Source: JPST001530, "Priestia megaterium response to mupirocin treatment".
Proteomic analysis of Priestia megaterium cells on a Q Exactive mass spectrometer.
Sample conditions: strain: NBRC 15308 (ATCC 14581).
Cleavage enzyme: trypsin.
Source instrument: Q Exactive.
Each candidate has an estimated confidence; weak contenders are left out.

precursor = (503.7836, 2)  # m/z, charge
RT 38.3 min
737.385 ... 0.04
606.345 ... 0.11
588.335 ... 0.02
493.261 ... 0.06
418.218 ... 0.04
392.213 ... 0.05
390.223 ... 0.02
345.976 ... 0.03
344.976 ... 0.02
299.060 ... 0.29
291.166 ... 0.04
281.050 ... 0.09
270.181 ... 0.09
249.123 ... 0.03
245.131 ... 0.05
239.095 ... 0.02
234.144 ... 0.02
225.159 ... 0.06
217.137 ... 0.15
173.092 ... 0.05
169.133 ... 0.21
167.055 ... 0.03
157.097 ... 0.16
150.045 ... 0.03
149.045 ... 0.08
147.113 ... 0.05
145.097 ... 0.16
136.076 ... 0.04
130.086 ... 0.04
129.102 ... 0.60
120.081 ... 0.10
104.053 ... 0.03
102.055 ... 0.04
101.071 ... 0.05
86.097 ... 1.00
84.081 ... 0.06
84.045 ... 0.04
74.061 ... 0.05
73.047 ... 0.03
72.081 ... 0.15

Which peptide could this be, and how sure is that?
1. GVIMLTTGSK | very strong

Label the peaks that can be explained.
imm V (72.081); imm T (74.061); imm K-17 (84.081); imm L/I (86.097); imm M (104.053); a2 (129.102); y1-17 (130.086); y1 (147.113); b2 (157.097); internal IM-28 (217.137); y2 (234.144); internal IM (245.131); b3 (270.181); y3 (291.166); y4 (392.213); y5 (493.261); y6-18 (588.335); y6 (606.345); y7 (737.385)

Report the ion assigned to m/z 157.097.
The m/z 157.097 peak is b2, meaning the first 2 residues (GV), charge 1+.

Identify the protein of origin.
Cobalt-precorrin-6A reductase (cbiJ, O87691), residues 126 to 135 (shared; other genes: 1).

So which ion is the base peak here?
The peak at m/z 86.097 is assigned to imm L/I, which represents the immonium ion of leucine or isoleucine.

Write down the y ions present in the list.
y1, y2, y3, y4, y5, y6 and y7.